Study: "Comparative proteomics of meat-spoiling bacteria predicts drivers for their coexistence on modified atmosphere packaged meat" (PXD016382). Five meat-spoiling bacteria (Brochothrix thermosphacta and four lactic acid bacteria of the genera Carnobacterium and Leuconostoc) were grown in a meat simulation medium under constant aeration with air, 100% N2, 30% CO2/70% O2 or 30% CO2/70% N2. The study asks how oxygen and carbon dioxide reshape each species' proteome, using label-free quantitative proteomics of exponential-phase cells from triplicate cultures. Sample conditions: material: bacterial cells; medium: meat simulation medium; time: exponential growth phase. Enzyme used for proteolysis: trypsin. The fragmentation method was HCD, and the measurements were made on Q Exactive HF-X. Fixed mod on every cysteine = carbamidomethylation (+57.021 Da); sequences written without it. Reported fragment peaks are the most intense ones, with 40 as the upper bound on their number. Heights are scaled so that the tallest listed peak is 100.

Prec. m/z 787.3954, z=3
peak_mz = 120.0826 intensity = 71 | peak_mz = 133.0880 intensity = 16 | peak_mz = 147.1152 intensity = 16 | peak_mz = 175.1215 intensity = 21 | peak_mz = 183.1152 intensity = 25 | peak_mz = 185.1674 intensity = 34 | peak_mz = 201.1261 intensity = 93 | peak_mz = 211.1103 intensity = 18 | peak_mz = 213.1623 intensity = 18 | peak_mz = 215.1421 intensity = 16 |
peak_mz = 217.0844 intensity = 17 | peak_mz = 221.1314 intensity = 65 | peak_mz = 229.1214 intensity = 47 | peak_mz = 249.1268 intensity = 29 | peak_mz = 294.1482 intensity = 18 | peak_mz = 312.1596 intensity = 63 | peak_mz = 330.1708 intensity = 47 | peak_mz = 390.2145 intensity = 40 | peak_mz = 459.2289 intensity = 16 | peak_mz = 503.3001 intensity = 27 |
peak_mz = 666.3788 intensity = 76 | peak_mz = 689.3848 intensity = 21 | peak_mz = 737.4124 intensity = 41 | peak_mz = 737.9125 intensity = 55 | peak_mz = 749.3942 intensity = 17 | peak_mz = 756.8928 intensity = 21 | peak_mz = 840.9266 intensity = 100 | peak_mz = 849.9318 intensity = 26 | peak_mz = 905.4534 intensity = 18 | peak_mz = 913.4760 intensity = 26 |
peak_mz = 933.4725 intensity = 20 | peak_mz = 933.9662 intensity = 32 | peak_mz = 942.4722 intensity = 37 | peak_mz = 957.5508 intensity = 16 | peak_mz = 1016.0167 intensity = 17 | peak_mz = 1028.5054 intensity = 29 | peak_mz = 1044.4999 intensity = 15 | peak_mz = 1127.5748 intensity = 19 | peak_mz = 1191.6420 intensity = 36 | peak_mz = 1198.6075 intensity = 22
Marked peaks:
- 120.0826: F immonium
- 175.1215: y1
- 201.1261: a2
- 211.1103: b2-H2O
- 215.1421: int. IT
- 221.1314: int. TF-CO
- 229.1214: b2
- 249.1268: int. TF
- 312.1596: b3-H2O
- 330.1708: b3
- 390.2145: y3
- 459.2289: b4-H2O
- 503.3001: y4
- 689.3848: y5
- 840.9266: y14-H2O++
- 849.9318: y14++
- 905.4534: y15-NH3++
- 913.4760: y7
- 933.4725: y16-H2O++
- 933.9662: y16-NH3++
- 942.4722: y16++
- 1016.0167: y17++
- 1028.5054: y8
- 1127.5748: y9
- 1198.6075: y10
Interpretation: EVTFGQW[Oxidation]GLQAVDSHWITNR, probability 35% / other, probability 65%